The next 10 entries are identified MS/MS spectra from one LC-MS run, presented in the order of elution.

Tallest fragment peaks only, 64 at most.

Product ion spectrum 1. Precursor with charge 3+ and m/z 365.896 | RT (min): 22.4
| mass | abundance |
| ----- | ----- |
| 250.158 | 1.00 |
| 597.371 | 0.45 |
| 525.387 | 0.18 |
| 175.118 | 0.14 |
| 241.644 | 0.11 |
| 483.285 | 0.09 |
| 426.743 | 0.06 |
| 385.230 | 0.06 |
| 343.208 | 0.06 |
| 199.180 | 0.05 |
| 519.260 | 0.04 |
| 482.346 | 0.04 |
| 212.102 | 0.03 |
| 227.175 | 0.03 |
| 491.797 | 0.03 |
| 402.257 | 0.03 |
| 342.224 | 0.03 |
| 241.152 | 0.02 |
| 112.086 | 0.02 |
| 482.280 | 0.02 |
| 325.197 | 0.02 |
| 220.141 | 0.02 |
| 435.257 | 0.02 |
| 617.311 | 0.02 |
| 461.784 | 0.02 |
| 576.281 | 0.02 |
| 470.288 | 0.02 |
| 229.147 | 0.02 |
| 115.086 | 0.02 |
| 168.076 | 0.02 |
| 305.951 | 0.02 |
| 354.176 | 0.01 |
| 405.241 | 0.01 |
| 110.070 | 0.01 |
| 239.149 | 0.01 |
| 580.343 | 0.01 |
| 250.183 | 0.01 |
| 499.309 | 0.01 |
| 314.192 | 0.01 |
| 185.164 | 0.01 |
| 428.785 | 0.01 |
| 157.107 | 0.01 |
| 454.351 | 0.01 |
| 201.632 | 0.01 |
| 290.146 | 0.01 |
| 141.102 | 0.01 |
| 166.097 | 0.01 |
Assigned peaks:
| m/z | ion |
|---|---|
| 250.158 | y4++ |
| 597.371 | b5 |
| 175.118 | y1 |
| 241.644 | y4-NH3++ |
| 483.285 | y8-NH3++ |
| 426.743 | y7-NH3++ |
| 385.230 | y3-NH3 |
| 199.180 | a2 |
| 482.346 | b4 |
| 227.175 | b2 |
| 491.797 | y8++ |
| 402.257 | y3 |
| 112.086 | imm. R-NH3 |
| 482.280 | y4-NH3 |
| 325.197 | int PAR |
| 435.257 | y7++ |
| 580.343 | b5-NH3 |
| 499.309 | y4 |
| 314.192 | y2-NH3 |
| 157.107 | y1-H2O |
| 454.351 | a4 |
| 201.632 | y3++ |
Matches:
  LLVRDPARR [0.99]

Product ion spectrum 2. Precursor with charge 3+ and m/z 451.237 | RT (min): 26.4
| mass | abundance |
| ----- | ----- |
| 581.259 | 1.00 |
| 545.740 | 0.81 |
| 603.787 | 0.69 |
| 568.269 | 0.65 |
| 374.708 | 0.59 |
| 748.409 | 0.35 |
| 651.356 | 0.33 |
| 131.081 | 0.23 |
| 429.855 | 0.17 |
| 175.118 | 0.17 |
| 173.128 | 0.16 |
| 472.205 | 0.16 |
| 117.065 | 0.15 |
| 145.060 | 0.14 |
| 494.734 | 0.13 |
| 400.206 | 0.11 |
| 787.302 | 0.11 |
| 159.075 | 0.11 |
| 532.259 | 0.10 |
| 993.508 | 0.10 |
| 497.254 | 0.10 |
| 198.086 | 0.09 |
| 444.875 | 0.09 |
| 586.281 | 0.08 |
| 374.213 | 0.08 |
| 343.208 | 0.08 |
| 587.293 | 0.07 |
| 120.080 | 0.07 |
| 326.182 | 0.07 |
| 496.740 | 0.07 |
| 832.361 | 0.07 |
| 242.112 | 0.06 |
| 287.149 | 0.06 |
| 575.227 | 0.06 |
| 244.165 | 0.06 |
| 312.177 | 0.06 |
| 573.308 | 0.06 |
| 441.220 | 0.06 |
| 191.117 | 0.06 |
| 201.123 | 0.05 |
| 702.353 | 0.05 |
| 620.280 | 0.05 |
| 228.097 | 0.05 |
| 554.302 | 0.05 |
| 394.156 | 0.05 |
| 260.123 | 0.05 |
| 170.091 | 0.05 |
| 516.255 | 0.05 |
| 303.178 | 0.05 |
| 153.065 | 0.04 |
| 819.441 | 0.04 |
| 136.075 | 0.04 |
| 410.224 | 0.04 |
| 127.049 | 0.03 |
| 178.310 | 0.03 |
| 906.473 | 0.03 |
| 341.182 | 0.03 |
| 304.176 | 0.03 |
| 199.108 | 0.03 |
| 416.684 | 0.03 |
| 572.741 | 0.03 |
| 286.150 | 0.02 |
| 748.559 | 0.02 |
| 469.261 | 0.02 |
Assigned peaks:
| m/z | ion |
|---|---|
| 374.708 | y6++ |
| 748.409 | y6 |
| 651.356 | y5 |
| 131.081 | a2 |
| 175.118 | y1 |
| 159.075 | b2 |
| 993.508 | y9 |
| 497.254 | y9++ |
| 586.281 | b7-H2O |
| 326.182 | y5++ |
| 242.112 | b3-H2O |
| 312.177 | y2 |
| 441.220 | y3 |
| 554.302 | y4 |
| 260.123 | b3 |
| 819.441 | y7 |
| 410.224 | y7++ |
| 906.473 | y8 |
| 341.182 | b4-H2O |
Matches:
  SATVSSAPPIEHR [0.99]

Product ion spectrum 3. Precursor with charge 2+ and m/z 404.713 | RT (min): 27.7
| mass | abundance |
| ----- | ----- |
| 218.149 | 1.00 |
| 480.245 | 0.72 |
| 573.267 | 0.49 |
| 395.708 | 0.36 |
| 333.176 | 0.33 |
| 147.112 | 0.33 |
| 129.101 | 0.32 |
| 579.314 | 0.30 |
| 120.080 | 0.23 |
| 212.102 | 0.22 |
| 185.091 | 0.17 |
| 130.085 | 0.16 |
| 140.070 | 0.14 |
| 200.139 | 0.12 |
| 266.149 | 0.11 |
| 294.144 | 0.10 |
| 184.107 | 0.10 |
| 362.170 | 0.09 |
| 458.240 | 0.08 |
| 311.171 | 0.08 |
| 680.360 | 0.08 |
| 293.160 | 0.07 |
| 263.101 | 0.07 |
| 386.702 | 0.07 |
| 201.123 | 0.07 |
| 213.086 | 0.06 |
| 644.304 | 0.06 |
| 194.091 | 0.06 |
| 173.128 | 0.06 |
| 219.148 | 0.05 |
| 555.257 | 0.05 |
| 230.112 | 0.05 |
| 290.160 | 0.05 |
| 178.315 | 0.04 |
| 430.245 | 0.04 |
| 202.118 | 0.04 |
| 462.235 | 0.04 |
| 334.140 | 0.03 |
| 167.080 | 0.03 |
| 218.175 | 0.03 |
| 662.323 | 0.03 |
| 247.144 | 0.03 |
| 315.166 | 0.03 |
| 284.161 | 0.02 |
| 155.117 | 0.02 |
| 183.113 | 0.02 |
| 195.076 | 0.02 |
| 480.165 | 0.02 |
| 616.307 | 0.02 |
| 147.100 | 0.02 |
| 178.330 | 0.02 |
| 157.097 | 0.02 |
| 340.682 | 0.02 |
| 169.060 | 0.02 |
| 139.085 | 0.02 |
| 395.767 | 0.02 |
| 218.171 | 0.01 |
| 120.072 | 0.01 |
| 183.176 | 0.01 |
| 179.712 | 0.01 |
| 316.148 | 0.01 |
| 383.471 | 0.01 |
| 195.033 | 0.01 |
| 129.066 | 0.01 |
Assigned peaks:
| m/z | ion |
|---|---|
| 218.149 | y2 |
| 480.245 | y4 |
| 573.267 | b5-H2O |
| 395.708 | precursor-H2O++ |
| 333.176 | y3 |
| 147.112 | y1 |
| 129.101 | y1-H2O |
| 579.314 | y5 |
| 120.080 | imm. F |
| 212.102 | b2-H2O |
| 130.085 | y1-NH3 |
| 200.139 | y2-H2O |
| 362.170 | int VFD |
| 458.240 | b4-H2O |
| 311.171 | b3-H2O |
| 680.360 | y6 |
| 263.101 | int FD |
| 201.123 | y2-NH3 |
| 213.086 | b2-NH3 |
| 644.304 | b6-H2O |
| 219.148 | int VF-CO |
| 230.112 | b2 |
| 290.160 | y5++ |
| 202.118 | a2 |
| 462.235 | y4-H2O |
| 334.140 | int FDA |
| 247.144 | int VF |
| 315.166 | y3-H2O |
| 340.682 | y6++ |
| 316.148 | y3-NH3 |
Matches:
  QTVFDAK [0.99]

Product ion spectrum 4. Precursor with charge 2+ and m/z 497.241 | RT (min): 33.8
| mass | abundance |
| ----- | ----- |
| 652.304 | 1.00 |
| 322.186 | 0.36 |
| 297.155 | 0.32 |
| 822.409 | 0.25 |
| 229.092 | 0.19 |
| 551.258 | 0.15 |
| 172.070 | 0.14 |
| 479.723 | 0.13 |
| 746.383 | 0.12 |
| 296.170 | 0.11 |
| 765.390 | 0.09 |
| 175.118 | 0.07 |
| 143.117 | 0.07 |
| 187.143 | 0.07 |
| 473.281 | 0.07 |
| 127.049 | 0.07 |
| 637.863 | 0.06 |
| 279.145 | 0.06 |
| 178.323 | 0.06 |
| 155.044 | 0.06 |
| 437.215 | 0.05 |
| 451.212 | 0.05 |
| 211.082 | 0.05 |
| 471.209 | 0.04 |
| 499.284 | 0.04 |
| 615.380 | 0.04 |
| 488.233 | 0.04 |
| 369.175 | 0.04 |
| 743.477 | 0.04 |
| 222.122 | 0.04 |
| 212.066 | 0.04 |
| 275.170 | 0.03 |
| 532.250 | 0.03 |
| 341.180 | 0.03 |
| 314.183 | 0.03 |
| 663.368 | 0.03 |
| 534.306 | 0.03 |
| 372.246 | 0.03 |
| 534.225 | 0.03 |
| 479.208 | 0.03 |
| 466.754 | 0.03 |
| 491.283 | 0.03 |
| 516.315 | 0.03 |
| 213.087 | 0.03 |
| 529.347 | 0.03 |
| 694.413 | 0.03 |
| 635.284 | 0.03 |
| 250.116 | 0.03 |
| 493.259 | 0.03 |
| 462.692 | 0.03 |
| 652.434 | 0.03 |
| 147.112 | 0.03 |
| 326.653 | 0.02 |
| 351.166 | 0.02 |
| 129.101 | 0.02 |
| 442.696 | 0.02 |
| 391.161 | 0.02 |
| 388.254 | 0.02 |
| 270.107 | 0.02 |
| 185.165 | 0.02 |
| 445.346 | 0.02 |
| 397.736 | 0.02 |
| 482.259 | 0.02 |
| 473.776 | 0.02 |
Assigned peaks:
| m/z | ion |
|---|---|
| 652.304 | y5 |
| 322.186 | y2 |
| 822.409 | y7 |
| 229.092 | b3 |
| 551.258 | y4 |
| 172.070 | b2 |
| 765.390 | y6 |
| 175.118 | y1 |
| 155.044 | b2-NH3 |
| 437.215 | y3 |
| 211.082 | b3-H2O |
| 488.233 | precursor-H2O++ |
| 212.066 | b3-NH3 |
| 534.225 | y4-NH3 |
| 635.284 | y5-NH3 |
| 326.653 | y5++ |
Matches:
  GNGITNDFR [0.99]

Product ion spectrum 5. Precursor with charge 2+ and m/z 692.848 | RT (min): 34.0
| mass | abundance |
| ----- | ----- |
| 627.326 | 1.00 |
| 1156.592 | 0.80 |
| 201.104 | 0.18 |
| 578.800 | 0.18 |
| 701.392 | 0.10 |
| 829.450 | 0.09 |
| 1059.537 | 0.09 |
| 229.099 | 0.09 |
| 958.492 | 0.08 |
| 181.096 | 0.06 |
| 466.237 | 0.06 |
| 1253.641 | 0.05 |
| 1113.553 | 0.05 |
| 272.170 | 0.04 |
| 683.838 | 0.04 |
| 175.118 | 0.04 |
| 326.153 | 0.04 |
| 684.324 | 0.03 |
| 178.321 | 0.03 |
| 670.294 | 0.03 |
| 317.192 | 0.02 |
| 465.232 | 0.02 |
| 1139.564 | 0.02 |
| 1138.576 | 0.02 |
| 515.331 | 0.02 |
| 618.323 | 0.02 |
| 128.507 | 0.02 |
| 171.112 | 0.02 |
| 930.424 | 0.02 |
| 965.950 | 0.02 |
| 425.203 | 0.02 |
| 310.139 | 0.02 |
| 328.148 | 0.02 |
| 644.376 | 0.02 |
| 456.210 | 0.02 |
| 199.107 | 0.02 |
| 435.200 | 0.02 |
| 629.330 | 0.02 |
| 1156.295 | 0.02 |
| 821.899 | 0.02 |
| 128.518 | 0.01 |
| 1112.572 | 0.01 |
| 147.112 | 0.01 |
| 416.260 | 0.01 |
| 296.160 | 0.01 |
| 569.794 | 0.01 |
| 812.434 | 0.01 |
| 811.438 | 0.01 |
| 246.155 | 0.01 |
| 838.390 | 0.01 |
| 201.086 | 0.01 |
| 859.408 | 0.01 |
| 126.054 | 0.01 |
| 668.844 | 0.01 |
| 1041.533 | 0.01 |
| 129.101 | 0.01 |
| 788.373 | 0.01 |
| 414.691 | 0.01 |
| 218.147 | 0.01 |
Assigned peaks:
| m/z | ion |
|---|---|
| 627.326 | y12++ |
| 1156.592 | y11 |
| 201.104 | a2 |
| 578.800 | y11++ |
| 701.392 | y7 |
| 829.450 | y8 |
| 1059.537 | y10 |
| 229.099 | b2 |
| 958.492 | y9 |
| 181.096 | int PT-H2O |
| 1253.641 | y12 |
| 683.838 | precursor-H2O++ |
| 175.118 | y1 |
| 326.153 | b3 |
| 317.192 | y3 |
| 1139.564 | y11-NH3 |
| 1138.576 | y11-H2O |
| 515.331 | y5 |
| 618.323 | y12-H2O++ |
| 171.112 | int VA |
| 425.203 | int PPTE |
| 310.139 | int PTE-H2O |
| 328.148 | int PTE |
| 644.376 | y6 |
| 456.210 | int PTEQ |
| 199.107 | int PT |
| 416.260 | y4 |
| 296.160 | int PPT |
| 569.794 | y11-H2O++ |
| 812.434 | y8-H2O isotope |
| 811.438 | y8-H2O |
| 246.155 | y2 |
| 1041.533 | y10-H2O |
Matches:
  MPPTEQGEVVAAR [0.99]

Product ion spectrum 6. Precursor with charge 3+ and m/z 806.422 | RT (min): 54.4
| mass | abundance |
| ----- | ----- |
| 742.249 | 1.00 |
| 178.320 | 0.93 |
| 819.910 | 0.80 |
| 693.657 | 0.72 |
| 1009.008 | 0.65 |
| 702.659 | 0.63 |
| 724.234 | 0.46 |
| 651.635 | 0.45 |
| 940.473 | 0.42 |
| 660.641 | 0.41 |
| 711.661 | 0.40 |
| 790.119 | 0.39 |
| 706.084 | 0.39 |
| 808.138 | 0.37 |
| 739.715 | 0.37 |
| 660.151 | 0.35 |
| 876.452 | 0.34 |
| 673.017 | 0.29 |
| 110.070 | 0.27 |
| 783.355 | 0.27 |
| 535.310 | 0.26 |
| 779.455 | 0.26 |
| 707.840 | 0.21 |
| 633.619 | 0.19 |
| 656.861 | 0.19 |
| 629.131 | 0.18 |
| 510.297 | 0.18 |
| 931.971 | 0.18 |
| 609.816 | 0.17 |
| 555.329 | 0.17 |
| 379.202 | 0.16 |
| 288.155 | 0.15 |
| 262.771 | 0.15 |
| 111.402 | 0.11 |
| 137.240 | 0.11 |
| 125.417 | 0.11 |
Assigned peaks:
| m/z | ion |
|---|---|
| 819.910 | y15++ |
| 1009.008 | y18++ |
| 940.473 | y17++ |
| 739.715 | y20+++ |
| 876.452 | y16++ |
| 110.070 | imm. H |
| 535.310 | y9++ |
| 779.455 | b7 |
| 656.861 | y12++ |
| 931.971 | y17-NH3++ |
| 288.155 | b3 |
Matches:
  SLSLHQLPNDAGDAVLEQPTRR [0.90]

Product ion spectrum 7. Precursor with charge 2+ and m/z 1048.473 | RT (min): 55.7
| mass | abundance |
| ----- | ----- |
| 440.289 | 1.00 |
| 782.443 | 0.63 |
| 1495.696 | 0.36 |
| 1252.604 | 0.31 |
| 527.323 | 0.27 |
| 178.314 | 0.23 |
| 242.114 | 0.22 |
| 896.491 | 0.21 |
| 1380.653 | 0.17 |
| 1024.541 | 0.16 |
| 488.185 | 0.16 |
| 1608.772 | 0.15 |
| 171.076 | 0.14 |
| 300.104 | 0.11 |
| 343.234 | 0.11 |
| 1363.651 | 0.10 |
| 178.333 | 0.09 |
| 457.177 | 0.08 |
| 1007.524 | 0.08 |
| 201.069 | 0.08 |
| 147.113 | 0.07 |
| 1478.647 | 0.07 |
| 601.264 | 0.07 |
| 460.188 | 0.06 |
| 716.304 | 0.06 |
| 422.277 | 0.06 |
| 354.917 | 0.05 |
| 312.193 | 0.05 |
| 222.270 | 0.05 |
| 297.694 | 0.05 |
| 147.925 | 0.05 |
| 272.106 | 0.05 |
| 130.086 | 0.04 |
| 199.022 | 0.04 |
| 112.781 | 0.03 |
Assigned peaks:
| m/z | ion |
|---|---|
| 440.289 | y4 |
| 782.443 | y8 |
| 1495.696 | y13 |
| 1252.604 | y11 |
| 527.323 | y5 |
| 242.114 | b3-H2O |
| 896.491 | y9 |
| 1380.653 | y12 |
| 1024.541 | y10 |
| 488.185 | b4 |
| 1608.772 | y14 |
| 171.076 | b2-H2O |
| 300.104 | int AC(+125.05) |
| 343.234 | y3 |
| 1363.651 | y12-NH3 |
| 457.177 | int C(+125.05)LD |
| 1007.524 | y10-NH3 |
| 147.113 | y1 |
| 1478.647 | y13-NH3 |
| 601.264 | b5 |
| 460.188 | a4 |
| 716.304 | b6 |
| 422.277 | y4-H2O |
| 272.106 | int AC(+125.05)-CO |
| 130.086 | y1-NH3 |
Matches:
  TSAC(+125.05)LDQC(+125.05)QNPSASPPVK [0.99]

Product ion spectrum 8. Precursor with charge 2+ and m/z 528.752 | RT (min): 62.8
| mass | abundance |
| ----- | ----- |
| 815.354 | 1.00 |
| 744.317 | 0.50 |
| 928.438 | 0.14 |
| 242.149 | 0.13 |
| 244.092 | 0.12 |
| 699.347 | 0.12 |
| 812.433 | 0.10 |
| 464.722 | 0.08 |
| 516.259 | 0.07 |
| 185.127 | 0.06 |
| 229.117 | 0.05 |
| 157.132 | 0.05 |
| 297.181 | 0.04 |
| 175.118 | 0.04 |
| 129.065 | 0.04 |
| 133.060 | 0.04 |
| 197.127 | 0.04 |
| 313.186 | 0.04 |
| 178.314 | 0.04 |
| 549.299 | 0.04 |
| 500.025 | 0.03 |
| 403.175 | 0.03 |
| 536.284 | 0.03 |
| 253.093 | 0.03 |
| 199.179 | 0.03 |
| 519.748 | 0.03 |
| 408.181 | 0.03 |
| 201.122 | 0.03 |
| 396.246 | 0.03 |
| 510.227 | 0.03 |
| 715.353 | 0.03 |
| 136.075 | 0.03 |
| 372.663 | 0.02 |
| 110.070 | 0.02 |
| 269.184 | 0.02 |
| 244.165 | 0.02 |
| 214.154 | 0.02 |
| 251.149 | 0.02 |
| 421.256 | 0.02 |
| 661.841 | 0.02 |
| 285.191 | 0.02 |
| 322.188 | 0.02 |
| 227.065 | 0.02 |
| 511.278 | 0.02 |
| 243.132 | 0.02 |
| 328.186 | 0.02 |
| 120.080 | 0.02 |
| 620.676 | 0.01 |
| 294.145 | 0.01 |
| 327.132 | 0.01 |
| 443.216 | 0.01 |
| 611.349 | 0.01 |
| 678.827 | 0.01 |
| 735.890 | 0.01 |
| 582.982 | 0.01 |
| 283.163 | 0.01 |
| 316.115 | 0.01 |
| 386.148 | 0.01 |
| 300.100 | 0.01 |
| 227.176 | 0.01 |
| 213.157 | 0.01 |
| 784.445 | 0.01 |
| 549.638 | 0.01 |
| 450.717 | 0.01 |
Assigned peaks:
| m/z | ion |
|---|---|
| 815.354 | y5 |
| 744.317 | y4 |
| 928.438 | y6 |
| 242.149 | b3 |
| 464.722 | y6++ |
| 516.259 | y3 |
| 185.127 | int AI |
| 157.132 | int AI-CO |
| 175.118 | y1 |
| 129.065 | b2 |
| 313.186 | b4 |
| 403.175 | y2 |
| 519.748 | precursor-H2O++ |
| 408.181 | y5++ |
| 372.663 | y4++ |
| 214.154 | a3 |
| 285.191 | a4 |
| 386.148 | y2-NH3 |
| 300.100 | int AC(+125.05) |
Matches:
  GAIAC(+125.05)LC(+125.05)R [0.99]

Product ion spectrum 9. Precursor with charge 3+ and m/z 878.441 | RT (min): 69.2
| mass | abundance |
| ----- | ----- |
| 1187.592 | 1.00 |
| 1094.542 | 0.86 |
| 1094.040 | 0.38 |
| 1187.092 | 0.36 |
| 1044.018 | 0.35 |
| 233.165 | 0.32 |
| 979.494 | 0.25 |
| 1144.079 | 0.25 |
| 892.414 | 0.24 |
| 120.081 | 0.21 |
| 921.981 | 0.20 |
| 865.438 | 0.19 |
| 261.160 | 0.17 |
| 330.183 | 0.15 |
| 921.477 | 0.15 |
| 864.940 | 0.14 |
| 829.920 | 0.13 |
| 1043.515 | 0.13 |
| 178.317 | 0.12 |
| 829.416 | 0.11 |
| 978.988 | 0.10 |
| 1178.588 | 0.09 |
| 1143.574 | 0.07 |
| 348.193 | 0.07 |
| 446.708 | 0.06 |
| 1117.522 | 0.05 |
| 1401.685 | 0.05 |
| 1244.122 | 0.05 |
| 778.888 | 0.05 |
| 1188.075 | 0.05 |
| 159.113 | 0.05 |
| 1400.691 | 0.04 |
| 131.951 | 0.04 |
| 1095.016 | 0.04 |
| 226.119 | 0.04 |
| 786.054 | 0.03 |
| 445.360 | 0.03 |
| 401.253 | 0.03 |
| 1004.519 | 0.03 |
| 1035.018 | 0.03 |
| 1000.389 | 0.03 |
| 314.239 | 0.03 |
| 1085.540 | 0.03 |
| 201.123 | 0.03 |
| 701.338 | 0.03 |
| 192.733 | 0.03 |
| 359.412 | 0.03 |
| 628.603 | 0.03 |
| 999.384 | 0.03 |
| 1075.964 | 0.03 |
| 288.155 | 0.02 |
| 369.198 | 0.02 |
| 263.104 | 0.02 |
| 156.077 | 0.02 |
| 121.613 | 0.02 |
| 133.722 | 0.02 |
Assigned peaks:
| m/z | ion |
|---|---|
| 1187.592 | y23++ isotope |
| 1094.542 | y21++ isotope |
| 1094.040 | y21++ |
| 1187.092 | y23++ |
| 233.165 | a2 |
| 892.414 | y9 |
| 120.081 | imm. F |
| 921.981 | y18++ isotope |
| 865.438 | y17++ isotope |
| 261.160 | b2 |
| 330.183 | b3-H2O |
| 921.477 | y18++ |
| 864.940 | y17++ |
| 829.920 | y16++ isotope |
| 1043.515 | y20++ |
| 829.416 | y16++ |
| 978.988 | y19++ |
| 1178.588 | y23-NH3++ |
| 1143.574 | y22++ |
| 348.193 | b3 |
| 446.708 | y9++ |
| 1117.522 | y11 |
| 1401.685 | y14 isotope |
| 778.888 | y15++ |
| 1400.691 | y14 |
| 226.119 | int PQ |
| 1085.540 | y21-NH3++ |
| 201.123 | int LS |
| 288.155 | int SVT |
Matches:
  FLSVTEDLATRPVSPQPGNGGFGMR [0.99]

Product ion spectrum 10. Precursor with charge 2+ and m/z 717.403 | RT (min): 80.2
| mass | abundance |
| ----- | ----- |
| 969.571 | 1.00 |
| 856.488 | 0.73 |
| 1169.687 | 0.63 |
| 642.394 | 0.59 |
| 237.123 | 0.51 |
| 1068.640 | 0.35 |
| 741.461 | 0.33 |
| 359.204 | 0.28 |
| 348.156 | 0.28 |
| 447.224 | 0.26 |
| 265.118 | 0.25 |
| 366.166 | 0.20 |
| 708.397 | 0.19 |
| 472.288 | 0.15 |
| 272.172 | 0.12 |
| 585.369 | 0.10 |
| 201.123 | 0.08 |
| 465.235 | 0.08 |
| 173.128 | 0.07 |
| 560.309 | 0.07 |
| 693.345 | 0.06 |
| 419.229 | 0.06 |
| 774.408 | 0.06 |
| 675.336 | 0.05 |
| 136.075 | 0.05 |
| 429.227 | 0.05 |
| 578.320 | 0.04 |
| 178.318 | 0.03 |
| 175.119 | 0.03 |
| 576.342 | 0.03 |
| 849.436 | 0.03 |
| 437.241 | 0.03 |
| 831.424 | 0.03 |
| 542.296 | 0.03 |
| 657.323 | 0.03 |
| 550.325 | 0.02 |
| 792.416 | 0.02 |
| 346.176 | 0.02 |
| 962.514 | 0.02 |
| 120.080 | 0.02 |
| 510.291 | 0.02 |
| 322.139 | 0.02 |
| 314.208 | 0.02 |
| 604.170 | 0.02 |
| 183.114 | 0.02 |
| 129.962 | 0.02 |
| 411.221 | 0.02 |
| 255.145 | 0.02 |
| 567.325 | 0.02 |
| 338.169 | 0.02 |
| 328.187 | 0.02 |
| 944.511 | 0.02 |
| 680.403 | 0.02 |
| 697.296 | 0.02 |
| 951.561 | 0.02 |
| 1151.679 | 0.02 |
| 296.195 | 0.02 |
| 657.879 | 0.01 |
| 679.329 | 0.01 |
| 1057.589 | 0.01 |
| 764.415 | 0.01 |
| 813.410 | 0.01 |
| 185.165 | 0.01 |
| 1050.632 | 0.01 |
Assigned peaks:
| m/z | ion |
|---|---|
| 969.571 | y9 |
| 856.488 | y8 |
| 1169.687 | y11 |
| 642.394 | y6 |
| 237.123 | a2 |
| 1068.640 | y10 |
| 741.461 | y7 |
| 359.204 | y3 |
| 348.156 | b3-H2O |
| 447.224 | b4-H2O |
| 265.118 | b2 |
| 366.166 | b3 |
| 708.397 | precursor-H2O++ |
| 472.288 | y4 |
| 272.172 | y2 |
| 585.369 | y5 |
| 201.123 | int TV |
| 465.235 | b4 |
| 173.128 | int TV-CO |
| 560.309 | b5-H2O |
| 693.345 | b6 |
| 774.408 | b7-H2O |
| 675.336 | b6-H2O |
| 136.075 | imm. Y |
| 578.320 | b5 |
| 175.119 | y1 |
| 576.342 | y11-H2O++ |
| 849.436 | b8 |
| 437.241 | a4 |
| 831.424 | b8-H2O |
| 550.325 | a5 |
| 792.416 | b7 |
| 962.514 | b9 |
| 314.208 | int TVL |
| 183.114 | int TV-H2O |
| 255.145 | y2-NH3 |
| 338.169 | a3 |
| 328.187 | int VLD |
| 944.511 | b9-H2O |
| 951.561 | y9-H2O |
| 1151.679 | y11-H2O |
| 296.195 | int TVL-H2O |
| 657.879 | y12-H2O++ |
| 1057.589 | b10-H2O |
| 764.415 | a7 |
| 1050.632 | y10-H2O |
Matches:
  TYTVLDVGILSPR [0.99]

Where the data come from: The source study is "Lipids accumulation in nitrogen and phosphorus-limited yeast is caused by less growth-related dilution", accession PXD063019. The study covers Yarrowia lipolytica and Rhodotorula toruloides. Experimental condition: strain: IFO0880; material: cells; method: label-free data-dependent acquisition, Orbitrap Fusion Lumos. Peptides were produced with trypsin as the protease. Spectra were acquired by HCD fragmentation.